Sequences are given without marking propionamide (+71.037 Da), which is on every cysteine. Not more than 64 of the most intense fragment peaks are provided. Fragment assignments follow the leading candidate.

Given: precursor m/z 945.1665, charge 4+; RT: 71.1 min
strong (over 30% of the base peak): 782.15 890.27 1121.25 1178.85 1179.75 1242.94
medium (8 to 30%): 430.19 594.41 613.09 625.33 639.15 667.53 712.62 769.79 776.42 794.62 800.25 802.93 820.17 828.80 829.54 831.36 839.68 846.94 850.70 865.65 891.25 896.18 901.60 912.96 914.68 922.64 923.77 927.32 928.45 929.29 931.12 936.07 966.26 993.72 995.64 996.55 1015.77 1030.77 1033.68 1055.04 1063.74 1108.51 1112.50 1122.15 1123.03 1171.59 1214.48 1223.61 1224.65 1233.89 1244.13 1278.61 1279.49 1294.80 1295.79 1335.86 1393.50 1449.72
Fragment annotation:
b(7) 594.41
y(6) 776.42
y(13)²⁺ 782.15
b(9) 794.62
b(10) 865.65
y(15)²⁺ 890.27
y(24)³⁺ 929.29
b(19)²⁺ 936.07
b(11) 993.72
y(17)²⁺ 1063.74
b(12) or b(22)²⁺ 1108.51
y(18)²⁺ 1121.25
y(19)²⁺ 1178.85
b(24)²⁺ or y(20)²⁺ 1214.48
b(13) 1223.61
b(13) 13C 1224.65
y(21)²⁺ 1242.94
b(14) 1294.80
b(14) 13C 1295.79
y(23)²⁺ 1335.86
y(24)²⁺ 1393.50
Leading candidate: ASAGHAVSIAQDDAGADDW(diox)ETDPDFVNDVSEKEQR (confidence 40%)

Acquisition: Material from Homo sapiens was analysed. The sample: material: neurons. Proteolytic enzyme: trypsin. MS instrument: LTQ Orbitrap Velos | fragmentation: CID. Fragment tolerance: 0.5 m/z.